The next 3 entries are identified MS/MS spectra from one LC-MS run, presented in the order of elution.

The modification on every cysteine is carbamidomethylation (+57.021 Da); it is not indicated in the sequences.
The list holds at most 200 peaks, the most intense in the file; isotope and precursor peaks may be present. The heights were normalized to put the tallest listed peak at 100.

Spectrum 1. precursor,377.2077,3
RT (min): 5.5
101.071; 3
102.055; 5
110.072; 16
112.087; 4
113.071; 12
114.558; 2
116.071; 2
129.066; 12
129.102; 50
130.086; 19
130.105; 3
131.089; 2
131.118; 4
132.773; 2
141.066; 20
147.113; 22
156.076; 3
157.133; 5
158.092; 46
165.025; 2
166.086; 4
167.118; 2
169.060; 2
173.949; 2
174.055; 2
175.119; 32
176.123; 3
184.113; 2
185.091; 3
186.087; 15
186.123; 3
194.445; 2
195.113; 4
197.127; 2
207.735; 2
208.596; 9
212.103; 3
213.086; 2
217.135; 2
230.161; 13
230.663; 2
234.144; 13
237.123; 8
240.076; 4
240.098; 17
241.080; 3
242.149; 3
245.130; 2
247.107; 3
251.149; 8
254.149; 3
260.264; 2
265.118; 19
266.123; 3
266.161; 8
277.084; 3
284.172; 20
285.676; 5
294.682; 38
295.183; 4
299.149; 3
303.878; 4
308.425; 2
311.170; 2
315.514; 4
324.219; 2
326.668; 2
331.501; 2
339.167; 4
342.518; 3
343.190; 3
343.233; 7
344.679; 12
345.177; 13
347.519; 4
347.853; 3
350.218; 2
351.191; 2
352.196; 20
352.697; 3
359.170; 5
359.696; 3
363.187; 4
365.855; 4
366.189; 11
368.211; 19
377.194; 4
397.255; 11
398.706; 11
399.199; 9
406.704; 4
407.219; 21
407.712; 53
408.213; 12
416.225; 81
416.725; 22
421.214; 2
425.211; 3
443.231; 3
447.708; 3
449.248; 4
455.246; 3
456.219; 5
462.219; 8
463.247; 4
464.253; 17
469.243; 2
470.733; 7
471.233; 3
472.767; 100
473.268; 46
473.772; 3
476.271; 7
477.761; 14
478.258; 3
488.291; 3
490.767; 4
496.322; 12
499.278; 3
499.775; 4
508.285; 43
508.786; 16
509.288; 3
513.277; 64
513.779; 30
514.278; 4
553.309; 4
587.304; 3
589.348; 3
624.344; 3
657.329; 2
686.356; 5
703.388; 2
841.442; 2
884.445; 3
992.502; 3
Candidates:
1) NALQDEKRR, probability 99%
Precursor error: +1.2 ppm
Ions assigned: imm(Q) = 101.071, imm(E) = 102.055, imm(R-NH3) = 112.087, a2+ = 158.092, b2-NH3+ = 169.060, y1+ = 175.119, y1+ isotope = 176.123, b2+ = 186.087, y3++ = 230.161, y3++ isotope = 230.663, internal-LQ = 242.149, y4-H2O++ = 285.676, y4++ = 294.682, y4++ isotope = 295.183, y7+++ = 315.514, y5-H2O++ = 343.190, y5++ = 352.196, y5++ isotope = 352.697, y6-H2O++ = 407.219, y6-NH3++ = 407.712, y6-NH3++ isotope = 408.213, y6++ = 416.225, y6++ isotope = 416.725, y7-NH3++ = 464.253, b8-H2O++ = 469.243, y7++ = 472.767, y7++ isotope = 473.268, y7++ 2nd isotope = 473.772, y8-H2O++ = 499.278, y8-NH3++ = 499.775, y8++ = 508.285, y8++ isotope = 508.786, y8++ 2nd isotope = 509.288, y5-NH3+ = 686.356, y5+ = 703.388

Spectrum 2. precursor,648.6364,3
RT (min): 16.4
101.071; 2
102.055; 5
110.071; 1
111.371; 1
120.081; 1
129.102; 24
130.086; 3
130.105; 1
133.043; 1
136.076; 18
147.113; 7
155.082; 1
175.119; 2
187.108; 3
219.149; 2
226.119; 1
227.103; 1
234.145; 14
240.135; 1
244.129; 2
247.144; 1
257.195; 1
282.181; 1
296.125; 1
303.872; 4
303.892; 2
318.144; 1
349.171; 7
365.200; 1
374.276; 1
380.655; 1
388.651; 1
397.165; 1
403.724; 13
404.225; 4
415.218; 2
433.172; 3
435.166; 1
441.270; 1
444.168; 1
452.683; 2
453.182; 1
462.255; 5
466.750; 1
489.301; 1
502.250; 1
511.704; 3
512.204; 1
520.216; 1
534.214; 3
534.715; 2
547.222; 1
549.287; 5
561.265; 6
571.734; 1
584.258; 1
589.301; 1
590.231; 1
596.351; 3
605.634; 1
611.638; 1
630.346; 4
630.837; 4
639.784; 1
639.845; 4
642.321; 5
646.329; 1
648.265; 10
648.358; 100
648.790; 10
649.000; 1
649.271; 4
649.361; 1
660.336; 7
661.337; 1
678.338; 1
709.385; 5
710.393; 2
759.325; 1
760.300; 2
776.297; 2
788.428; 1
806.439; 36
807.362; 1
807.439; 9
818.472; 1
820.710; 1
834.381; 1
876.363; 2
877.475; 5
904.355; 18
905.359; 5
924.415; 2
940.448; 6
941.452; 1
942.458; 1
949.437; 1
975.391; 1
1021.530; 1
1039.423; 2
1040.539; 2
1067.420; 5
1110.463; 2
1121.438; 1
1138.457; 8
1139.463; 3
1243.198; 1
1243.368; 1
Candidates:
1) GSCERDAQYAPGYDKVK, probability 99%
Precursor error: +1.6 ppm
Ions assigned: imm(Q) = 101.071, imm(E) = 102.055, y1-H2O+ = 129.102, y1-NH3+ = 130.086, y1-H2O+ isotope = 130.105, imm(C(cam)) = 133.043, imm(Y) = 136.076, y1+ = 147.113, internal-PG = 155.082, internal-APG = 226.119, internal-DK = 244.129, internal-PGY = 318.144, y3+ = 374.276, b7++ = 388.651, y7++ = 403.724, y7++ isotope = 404.225, internal-PGYD = 433.172, b8-NH3++ = 444.168, b8++ = 452.683, b8++ isotope = 453.182, y4+ = 489.301, b9++ = 534.214, b9++ isotope = 534.715, internal-PGYDK = 561.265, b5+ = 590.231, internal-PGYDKV = 660.336, internal-PGYDKV isotope = 661.337, y6+ = 709.385, y6+ isotope = 710.393, b7+ = 776.297, y7-H2O+ = 788.428, y7+ = 806.439, y7+ isotope = 807.439, a8+ = 876.363, y8+ = 877.475, b8+ = 904.355, b8+ isotope = 905.359, a9+ = 1039.423, y9+ = 1040.539, b9+ = 1067.420, a10+ = 1110.463, b10-NH3+ = 1121.438, b10+ = 1138.457, b10+ isotope = 1139.463

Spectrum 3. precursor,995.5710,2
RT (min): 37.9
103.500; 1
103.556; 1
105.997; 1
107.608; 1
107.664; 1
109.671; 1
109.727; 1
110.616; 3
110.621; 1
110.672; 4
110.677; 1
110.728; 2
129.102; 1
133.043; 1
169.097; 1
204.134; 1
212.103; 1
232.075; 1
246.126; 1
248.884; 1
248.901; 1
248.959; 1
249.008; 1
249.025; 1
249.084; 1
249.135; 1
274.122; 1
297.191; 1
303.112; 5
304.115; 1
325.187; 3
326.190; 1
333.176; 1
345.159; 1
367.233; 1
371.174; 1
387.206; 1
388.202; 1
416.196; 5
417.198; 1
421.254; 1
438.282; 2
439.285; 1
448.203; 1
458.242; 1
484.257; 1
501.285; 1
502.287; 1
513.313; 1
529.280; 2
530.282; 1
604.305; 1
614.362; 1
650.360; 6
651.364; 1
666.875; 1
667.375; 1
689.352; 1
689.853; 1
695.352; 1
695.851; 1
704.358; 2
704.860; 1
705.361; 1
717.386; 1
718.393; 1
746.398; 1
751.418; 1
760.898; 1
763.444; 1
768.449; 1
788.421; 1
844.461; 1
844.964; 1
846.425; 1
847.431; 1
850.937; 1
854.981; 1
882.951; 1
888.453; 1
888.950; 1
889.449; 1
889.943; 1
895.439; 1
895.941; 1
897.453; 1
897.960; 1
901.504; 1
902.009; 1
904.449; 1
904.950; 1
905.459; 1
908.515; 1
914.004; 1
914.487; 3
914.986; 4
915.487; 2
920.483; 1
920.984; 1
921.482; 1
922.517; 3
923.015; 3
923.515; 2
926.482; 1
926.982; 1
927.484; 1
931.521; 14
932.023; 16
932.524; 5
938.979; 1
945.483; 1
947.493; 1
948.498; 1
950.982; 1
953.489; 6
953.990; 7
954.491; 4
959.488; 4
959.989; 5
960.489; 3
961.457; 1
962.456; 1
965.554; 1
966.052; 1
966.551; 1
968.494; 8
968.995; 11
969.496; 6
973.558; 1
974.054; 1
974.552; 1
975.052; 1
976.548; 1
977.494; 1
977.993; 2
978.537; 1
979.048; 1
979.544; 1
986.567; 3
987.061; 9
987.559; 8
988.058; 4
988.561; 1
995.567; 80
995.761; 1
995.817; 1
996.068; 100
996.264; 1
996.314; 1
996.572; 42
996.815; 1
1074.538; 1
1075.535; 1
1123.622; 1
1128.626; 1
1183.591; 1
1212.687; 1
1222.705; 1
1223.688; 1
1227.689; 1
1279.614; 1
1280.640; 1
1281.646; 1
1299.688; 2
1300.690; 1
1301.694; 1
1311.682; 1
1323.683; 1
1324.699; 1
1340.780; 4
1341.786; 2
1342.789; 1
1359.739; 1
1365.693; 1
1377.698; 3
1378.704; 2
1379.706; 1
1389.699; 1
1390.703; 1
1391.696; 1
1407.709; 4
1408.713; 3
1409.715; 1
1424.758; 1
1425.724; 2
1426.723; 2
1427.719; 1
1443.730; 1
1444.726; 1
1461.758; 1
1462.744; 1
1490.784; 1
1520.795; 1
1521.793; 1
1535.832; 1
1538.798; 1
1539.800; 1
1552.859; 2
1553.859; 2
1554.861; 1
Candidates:
1) APIRPDIVNFVHTNLRK, probability 99%
Precursor error: +0.1 ppm
Ions assigned: y1-H2O+ = 129.102, b2+ = 169.097, b4-NH3+ = 421.254, b4+ = 438.282, b4+ isotope = 439.285, y4-NH3+ = 513.313, b6+ = 650.360, b6+ isotope = 651.364, y6-NH3+ = 751.418, b7+ = 763.444, y6+ = 768.449, b15++ = 844.461, b15++ isotope = 844.964, y14++ = 854.981, b16-NH3++ = 914.004, b16++ = 922.517, b16++ isotope = 923.015, b16++ 2nd isotope = 923.515, b9+ = 976.548, parent-H2O++ = 986.567, parent-NH3++ = 987.061, parent-NH3++ isotope = 987.559, parent-NH3++ 2nd isotope = 988.058, parent-NH3++ 3rd isotope = 988.561, parent++ = 995.567, parent++ isotope = 996.068, parent++ 2nd isotope = 996.572, b10+ = 1123.622, y9+ = 1128.626, y10+ = 1227.689, y11+ = 1340.780, y11+ isotope = 1341.786, y11+ 2nd isotope = 1342.789, b12+ = 1359.739, y13-NH3+ = 1535.832, y13+ = 1552.859, y13+ isotope = 1553.859, y13+ 2nd isotope = 1554.861

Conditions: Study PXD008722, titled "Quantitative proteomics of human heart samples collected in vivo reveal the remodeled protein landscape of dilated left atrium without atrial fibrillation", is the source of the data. This one is from Homo sapiens. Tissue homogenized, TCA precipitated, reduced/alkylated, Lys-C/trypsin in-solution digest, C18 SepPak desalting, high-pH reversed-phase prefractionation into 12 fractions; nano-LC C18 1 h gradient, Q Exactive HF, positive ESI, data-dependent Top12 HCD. Sample details: material: right atrium biopsy; clinical group: mitral valve regurgitation; fraction: 6. Protease used: trypsin. Peptides were fragmented with HCD.